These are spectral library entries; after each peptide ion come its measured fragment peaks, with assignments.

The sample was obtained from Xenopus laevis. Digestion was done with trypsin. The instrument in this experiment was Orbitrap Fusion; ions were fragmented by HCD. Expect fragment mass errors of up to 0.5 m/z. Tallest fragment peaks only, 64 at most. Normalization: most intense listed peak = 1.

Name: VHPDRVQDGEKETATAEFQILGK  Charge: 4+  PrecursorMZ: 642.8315
mz:129.10 int:0.40 (y1-H2O)
mz:136.08 int:0.23
mz:147.14 int:0.18 (y1)
mz:165.95 int:0.59
mz:167.04 int:0.09
mz:173.13 int:0.11
mz:204.08 int:0.35 (y2)
mz:209.19 int:0.37 (a2)
mz:220.06 int:0.35
mz:237.11 int:1.00 (b2)
mz:238.14 int:0.17
mz:276.18 int:0.09
mz:317.16 int:0.19 (y3)
mz:327.14 int:0.06
mz:331.48 int:0.06
mz:359.29 int:0.05
mz:365.10 int:0.13
mz:366.31 int:0.05
mz:426.22 int:0.17
mz:430.32 int:0.09 (y4)
mz:471.62 int:0.08
mz:486.30 int:0.06
mz:495.46 int:0.07
mz:497.13 int:0.07
mz:513.44 int:0.16
mz:521.63 int:0.11
mz:558.41 int:0.11 (y5)
mz:568.51 int:0.12
mz:577.59 int:0.14
mz:578.25 int:0.11
mz:614.44 int:0.14
mz:628.32 int:0.14
mz:633.55 int:0.17
mz:637.02 int:0.14
mz:705.44 int:0.22 (y6)
mz:706.50 int:0.22
mz:711.34 int:0.17
mz:750.14 int:0.12
mz:772.28 int:0.37
mz:778.48 int:0.86 (y21+++)
mz:802.85 int:0.10
mz:814.57 int:0.19
mz:826.07 int:0.10
mz:834.53 int:0.10 (y7)
mz:897.36 int:0.27
mz:898.45 int:0.14
mz:900.38 int:0.08
mz:905.48 int:0.15 (y8)
mz:906.47 int:0.14
mz:907.53 int:0.08
mz:932.58 int:0.08 (b17++)
mz:952.49 int:0.26
mz:1006.51 int:0.24 (y9)
mz:1007.47 int:0.09 (y9 M+1)
mz:1008.51 int:0.12
mz:1009.54 int:0.07
mz:1069.42 int:0.08
mz:1077.45 int:0.10 (y10)
mz:1136.44 int:0.04
mz:1154.60 int:0.05
mz:1178.68 int:0.12 (y11)
mz:1179.56 int:0.06 (y11 M+1)
mz:1307.49 int:0.05
mz:1308.63 int:0.06
Certainty: 0.99